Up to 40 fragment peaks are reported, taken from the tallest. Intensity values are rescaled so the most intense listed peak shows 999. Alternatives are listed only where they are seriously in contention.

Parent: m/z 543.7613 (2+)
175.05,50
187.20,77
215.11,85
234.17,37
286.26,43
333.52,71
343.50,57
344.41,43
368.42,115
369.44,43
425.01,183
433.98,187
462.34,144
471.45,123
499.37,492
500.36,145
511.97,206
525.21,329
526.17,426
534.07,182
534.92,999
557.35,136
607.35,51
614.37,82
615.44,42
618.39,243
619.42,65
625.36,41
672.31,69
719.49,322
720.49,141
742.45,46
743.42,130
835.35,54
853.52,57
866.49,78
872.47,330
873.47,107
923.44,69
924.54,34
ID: YGM[Oxidation]TGVEVSK
Match probability: 99%
Modifications: oxidation on M3 | Backbone bonds with an ion: 7 of 9 | Protein: Bicarbonate-binding protein CmpA (cmpA, Q55460) | Protein positions: 86-95 | Neutral mass: 1085.508 Da | Residues whose order the peaks leave open: Y1-G2, S9-K10
Fragment ions: 234.17 (y2), 333.52 (y3), 368.42 (b3), 425.01 (y8-H2O 2+), 433.98 (y8 2+), 462.34 (y4), 526.17 (b5), 534.92 (precursor-H2O 2+), 607.35 (b6-H2O), 618.39 (y6), 619.42 (y6 M+1), 625.36 (b6), 719.49 (y7), 720.49 (y7 M+1), 835.35 (b8-H2O), 853.52 (b8), 866.49 (y8)

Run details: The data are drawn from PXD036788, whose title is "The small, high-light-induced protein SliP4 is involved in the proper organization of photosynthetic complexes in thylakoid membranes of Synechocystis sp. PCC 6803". Taxon: Synechocystis sp. PCC 6803. The proteins had been digested by trypsin. The experiment used LTQ Orbitrap Velos as its mass spectrometer. Fragment tolerance: 0.5 m/z.